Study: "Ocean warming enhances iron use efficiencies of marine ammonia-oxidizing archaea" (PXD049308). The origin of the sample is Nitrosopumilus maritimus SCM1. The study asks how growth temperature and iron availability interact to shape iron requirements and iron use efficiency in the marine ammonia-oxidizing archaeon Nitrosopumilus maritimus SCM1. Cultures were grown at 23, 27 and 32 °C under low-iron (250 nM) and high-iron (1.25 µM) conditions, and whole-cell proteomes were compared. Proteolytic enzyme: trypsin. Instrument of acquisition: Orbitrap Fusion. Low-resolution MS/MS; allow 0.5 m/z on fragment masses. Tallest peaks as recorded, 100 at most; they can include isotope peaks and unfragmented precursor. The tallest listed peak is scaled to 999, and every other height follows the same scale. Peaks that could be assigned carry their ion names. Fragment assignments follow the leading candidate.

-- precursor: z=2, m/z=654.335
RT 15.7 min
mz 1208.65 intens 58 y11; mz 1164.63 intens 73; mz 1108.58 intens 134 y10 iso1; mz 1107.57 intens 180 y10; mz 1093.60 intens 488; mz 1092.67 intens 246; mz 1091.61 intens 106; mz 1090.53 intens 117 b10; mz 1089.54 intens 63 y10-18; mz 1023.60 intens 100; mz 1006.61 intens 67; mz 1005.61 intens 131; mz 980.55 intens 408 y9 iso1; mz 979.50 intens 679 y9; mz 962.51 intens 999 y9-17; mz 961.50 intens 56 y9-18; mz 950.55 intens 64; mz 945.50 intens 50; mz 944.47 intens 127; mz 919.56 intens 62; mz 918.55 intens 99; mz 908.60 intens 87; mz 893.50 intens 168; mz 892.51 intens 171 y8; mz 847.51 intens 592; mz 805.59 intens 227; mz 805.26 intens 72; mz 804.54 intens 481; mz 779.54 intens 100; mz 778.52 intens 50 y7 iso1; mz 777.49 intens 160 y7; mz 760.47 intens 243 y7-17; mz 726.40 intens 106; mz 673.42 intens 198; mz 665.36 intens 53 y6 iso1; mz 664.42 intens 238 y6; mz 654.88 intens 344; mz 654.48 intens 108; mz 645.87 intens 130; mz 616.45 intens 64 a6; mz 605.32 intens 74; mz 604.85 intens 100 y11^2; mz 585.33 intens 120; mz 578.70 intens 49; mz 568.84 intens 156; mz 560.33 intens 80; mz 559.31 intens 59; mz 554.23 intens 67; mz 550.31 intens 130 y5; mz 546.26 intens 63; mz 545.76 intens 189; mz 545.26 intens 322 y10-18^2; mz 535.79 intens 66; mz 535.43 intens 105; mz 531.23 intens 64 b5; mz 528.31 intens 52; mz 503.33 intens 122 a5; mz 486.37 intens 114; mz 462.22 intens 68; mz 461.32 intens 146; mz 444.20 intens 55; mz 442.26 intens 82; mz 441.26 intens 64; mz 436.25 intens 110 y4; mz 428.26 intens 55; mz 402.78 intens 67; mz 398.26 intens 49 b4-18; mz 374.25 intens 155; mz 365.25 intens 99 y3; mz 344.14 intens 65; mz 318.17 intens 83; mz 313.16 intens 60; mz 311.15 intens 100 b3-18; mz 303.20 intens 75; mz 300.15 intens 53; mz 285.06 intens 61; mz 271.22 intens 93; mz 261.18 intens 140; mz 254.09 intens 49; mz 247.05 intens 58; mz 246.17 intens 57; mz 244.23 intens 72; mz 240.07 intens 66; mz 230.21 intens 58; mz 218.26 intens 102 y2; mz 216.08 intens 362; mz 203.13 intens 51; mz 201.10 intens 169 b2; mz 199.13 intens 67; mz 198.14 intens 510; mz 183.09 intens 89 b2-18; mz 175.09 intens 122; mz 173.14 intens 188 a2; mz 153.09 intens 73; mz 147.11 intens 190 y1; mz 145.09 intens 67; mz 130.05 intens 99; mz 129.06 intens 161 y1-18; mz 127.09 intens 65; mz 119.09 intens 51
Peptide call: VTQSDLNNAFAK
Certainty: almost certain, 99%
Modifications: none
Chemical formula: C56H90N16O20
Explained intensity: 40%
Bonds covered: 11 of 11
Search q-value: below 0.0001
Protein match: DSBA oxidoreductase (Nmar_1658, A9A1N9)
Position in protein: 47-58
Species: Nitrosopumilus maritimus
Measured neutral mass: 1306.655 Da